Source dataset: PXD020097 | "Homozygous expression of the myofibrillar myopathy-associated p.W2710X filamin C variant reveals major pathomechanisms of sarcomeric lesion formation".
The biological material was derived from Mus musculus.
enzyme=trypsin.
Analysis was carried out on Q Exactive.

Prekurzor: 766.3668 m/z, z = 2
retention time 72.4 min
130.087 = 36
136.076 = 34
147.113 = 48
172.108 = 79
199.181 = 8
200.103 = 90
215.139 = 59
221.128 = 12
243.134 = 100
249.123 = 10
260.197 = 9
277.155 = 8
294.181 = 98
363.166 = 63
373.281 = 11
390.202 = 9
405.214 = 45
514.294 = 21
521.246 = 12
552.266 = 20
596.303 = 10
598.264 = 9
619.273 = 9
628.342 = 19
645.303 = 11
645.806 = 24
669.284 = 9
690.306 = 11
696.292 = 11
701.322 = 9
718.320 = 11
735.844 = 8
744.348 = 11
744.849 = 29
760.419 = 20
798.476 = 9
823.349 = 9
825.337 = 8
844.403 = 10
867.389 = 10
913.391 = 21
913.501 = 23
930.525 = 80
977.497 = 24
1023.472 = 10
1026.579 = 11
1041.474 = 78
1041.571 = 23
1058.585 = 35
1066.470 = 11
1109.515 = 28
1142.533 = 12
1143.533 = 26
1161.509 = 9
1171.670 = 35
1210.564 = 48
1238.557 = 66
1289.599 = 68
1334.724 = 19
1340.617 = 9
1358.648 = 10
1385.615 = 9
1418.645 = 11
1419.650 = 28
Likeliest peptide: IEFTPEQIEEFK and a sodium ion in place of a proton (+21.982 Da), position not fixed by the fragments, probability 0.90
Protein match: Myosin light chain 3 (Myl3, P09542) | Position in protein: 53-64 | Precursor neutral mass: 1530.719 Da
Fragment ions: 130.09: y1-NH3, 147.11: y1, 215.14: a2, 221.13: int(FT-CO), 243.13: b2, 249.12: int(FT), 277.16: y2-NH3, 294.18: y2, 390.20: b3, 405.21: y3-H2O, 521.25: y8++, 552.27: y4, 619.27: int(PE[+21.9819]QIE), 645.30: y10++, 867.39: b7, 1023.47: y8-H2O, 1109.52: b9, 1142.53: y9, 1210.56: a10, 1238.56: b10, 1289.60: y10, 1385.62: b11, 1418.65: y11